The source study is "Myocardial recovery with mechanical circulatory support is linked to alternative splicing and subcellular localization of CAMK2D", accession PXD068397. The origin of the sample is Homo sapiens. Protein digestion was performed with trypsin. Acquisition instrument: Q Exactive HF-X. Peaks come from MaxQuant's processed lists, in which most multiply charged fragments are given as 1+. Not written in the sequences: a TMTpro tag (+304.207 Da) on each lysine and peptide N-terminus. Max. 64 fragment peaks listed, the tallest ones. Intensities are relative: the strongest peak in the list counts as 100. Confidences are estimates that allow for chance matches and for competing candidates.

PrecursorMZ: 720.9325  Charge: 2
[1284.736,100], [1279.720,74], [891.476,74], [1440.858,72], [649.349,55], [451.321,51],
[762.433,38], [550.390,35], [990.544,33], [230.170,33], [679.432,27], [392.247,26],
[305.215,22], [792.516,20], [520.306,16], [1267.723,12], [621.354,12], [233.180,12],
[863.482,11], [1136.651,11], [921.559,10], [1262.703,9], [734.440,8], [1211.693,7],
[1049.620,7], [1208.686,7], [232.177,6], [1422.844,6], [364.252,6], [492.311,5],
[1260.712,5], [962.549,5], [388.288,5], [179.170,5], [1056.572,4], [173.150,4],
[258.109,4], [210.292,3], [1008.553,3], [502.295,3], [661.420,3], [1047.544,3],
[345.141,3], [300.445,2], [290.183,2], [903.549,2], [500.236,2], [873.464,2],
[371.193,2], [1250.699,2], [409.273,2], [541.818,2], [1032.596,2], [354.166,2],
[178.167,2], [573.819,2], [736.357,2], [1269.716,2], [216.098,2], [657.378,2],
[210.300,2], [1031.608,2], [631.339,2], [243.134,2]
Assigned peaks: y1 (451.321) | y2 (550.390) | y3 (679.432) | y4 (792.516) | y5 (921.559) | y6 (1049.620) | b1 (392.247) | b2 (520.306) | b3 (649.349) | b4 (762.433) | b5 (891.476) | b6 (990.544) | y3-H2O (661.420) | y5-H2O (903.549) | y6-H2O (1031.608) | y6-NH3 (1032.596) | b2-H2O (502.295) | b3-H2O (631.339) | b5-H2O (873.464) | a1 (364.252) | a2 (492.311) | a3 (621.354) | a4 (734.440) | a5 (863.482) | a6 (962.549) | precursor (1440.858) | int EL (243.134) | int QE (258.109) | int QEL (371.193) | int QELE (500.236) | tag ion (305.215)
Rank 1: SQELEVK - firm, 99%
PTMs: only the fixed ones
Calculated monoisotopic mass: 1439.8481 Da
Error: +1.6 ppm
Share of listed intensity explained: 62%
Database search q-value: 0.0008
Protein match: Cytoplasmic dynein 1 heavy chain 1 (DYNC1H1, Q14204)
Measured neutral mass: 1439.850 Da
Stretches of unproven order: none